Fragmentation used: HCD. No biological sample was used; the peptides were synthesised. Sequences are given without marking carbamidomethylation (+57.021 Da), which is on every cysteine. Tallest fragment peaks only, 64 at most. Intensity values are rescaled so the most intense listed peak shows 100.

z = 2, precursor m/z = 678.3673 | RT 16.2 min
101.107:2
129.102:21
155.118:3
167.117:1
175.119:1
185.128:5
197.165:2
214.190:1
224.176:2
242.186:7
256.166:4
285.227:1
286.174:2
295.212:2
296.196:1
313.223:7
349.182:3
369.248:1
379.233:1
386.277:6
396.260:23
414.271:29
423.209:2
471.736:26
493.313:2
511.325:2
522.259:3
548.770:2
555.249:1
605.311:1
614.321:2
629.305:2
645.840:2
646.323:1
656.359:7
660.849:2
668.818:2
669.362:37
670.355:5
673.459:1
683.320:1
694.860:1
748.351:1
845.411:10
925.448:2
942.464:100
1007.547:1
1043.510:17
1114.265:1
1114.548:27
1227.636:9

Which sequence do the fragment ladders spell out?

The neutral mass of the precursor (m/z 678.3673, 2+) is 1354.720 Da.

y series | from C-terminus | start H2O + H+ (19.018):
y1 175.119: +156.101 = R
y3 349.182: +174.063 = tentatively S + S
y(n) 748.351: +399.169 = an unassigned stretch
y(n) 845.411: +97.060 = P
y(n) 942.464: +97.053 = P
y(n) 1043.510: +101.046 = T
y(n) 1114.548: +71.038 = A
y(n) 1227.636: +113.088 = L/I
Step from the last y ion to MH+: 128.09 = K

b ladder (N-terminus first), start = proton (1.007):
b2 242.186: +241.179 = possibly K + L/I
b3 313.223: +71.037 = A
b4 414.271: +101.048 = T
b5 511.325: +97.054 = P
b(n) 1007.547: +496.222 = an unassigned stretch
From the last b ion to the whole peptide (MH+ - H2O): 330.17 = an unassigned stretch

Together the steps give KLATPP<399.169><174.063>R, with each open stretch written as its mass. Any L could be I.

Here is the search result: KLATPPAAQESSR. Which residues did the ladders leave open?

399.169 = AAQE (calculated 399.175)
174.063 = SS (calculated 174.064)
The peptide's calculated mass is 1354.720 Da.

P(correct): 99%
What each peak is:
* 175.119 = y1 +R
* 349.182 = y3 +SS
* 748.351 = y7
* 845.411 = y8 +P
* 423.209 = y8^2
* 942.464 = y9 +P
* 471.736 = y9^2
* 1043.510 = y10 +T
* 522.259 = y10^2
* 1114.548 = y11 +A
* 1227.636 = y12 +L
* 614.321 = y12^2
* 242.186 = b2 +KL
* 313.223 = b3 +A
* 414.271 = b4 +T
* 511.325 = b5 +P
* 1007.547 = b10
* 548.770 = y11-18^2
* 605.311 = y12-18^2
* 224.176 = b2-18
* 295.212 = b3-18
* 296.196 = b3-17
* 396.260 = b4-18
* 493.313 = b5-18
* 101.107 = a1
* 214.190 = a2
* 285.227 = a3
* 386.277 = a4
* 669.362 = precursor-18^2
* 185.128 = int. LA
* 286.174 = int. LAT